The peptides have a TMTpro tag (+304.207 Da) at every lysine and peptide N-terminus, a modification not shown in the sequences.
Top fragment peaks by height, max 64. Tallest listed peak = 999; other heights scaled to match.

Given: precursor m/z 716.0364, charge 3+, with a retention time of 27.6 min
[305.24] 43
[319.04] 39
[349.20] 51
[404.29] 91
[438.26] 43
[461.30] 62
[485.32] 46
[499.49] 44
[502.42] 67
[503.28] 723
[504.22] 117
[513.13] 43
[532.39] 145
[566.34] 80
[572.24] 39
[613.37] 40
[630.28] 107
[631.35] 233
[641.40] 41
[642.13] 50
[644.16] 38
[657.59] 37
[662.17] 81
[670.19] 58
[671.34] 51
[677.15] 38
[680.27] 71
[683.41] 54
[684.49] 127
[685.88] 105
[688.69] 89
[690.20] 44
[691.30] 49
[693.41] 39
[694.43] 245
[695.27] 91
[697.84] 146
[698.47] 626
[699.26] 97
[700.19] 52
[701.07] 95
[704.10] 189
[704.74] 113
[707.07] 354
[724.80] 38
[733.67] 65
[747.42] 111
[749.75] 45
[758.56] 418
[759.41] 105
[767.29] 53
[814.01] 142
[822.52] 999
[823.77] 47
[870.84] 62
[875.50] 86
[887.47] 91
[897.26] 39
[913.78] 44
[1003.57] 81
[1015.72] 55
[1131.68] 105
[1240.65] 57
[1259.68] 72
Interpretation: VSQQQQQQQQQPSGSR
Estimated probability: 99%
Chemical formula: C80[13C]7H145N29[15N]2O32 | Matched intensity: 49% | Protein match: Partner of Y14 and mago (Pym, P82804) | Location: 112-127
Peaks accounted for: b1 = 404.29, y5-H2O = 485.32, y5 = 503.28, y5 M+1 = 504.22, b7++ = 566.34, y10++ = 572.24, y6-H2O = 613.37, b8++ = 630.28, y6 = 631.35, b9++ = 694.43, b4 = 747.42, b10++ = 758.56, y7 = 759.41, b11++ = 822.52, b5 = 875.50, y8 = 887.47, b6 = 1003.57, b7 = 1131.68, b8 = 1259.68

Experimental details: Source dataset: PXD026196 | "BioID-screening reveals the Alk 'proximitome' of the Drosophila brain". Sample organism: Drosophila melanogaster. Experimental condition: material: larval brain; extract: streptavidin pull-down of biotinylated proteins. Protease: trypsin. Acquisition details: instrument Orbitrap Fusion Lumos, fragmentation CID. Expect fragment mass errors of up to 0.5 m/z.